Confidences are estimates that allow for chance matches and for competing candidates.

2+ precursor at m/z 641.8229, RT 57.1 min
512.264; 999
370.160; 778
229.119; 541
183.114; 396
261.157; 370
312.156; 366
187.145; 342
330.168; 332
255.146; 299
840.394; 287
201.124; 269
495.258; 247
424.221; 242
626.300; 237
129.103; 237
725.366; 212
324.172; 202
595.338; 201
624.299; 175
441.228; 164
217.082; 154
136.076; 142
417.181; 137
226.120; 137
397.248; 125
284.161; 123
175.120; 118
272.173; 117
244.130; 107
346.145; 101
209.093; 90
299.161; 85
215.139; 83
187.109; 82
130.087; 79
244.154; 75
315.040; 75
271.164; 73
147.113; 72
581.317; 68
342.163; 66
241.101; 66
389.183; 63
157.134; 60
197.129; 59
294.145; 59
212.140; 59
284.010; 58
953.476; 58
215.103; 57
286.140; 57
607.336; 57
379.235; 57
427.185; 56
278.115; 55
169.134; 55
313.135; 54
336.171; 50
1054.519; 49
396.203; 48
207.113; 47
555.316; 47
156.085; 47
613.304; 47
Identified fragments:
- y1, 147.113
- y2, 261.157
- y3, 424.221
- y4, 495.258
- y5, 626.300
- y6, 725.366
- y7, 840.394
- y8, 953.476
- y9, 1054.519
- b2, 229.119
- b3, 330.168
- y1-H2O, 129.103
- y1-NH3, 130.087
- y2-NH3, 244.130
- b3-H2O, 312.156
- a2, 201.124
- int DVM, 346.145
- int DVMA, 417.181
- imm. Y, 136.076
Putative peptide: LDTLDVMAYNK
Match probability: 0.99
Close rivals: n/a
Mods: none | Elemental formula: C56H91N13O19S | Mass error: +2.9 ppm | Explained intensity: 40% | Cleavages seen: 9 of 10 | Protein match: Beta-hexosaminidase subunit alpha (HEXA, P06865) | Residues: 187-197 | Species: Homo sapiens | Stretches of unproven order: L1-D2

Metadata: The sample analysed here came from Homo sapiens. How were the ions fragmented? By HCD.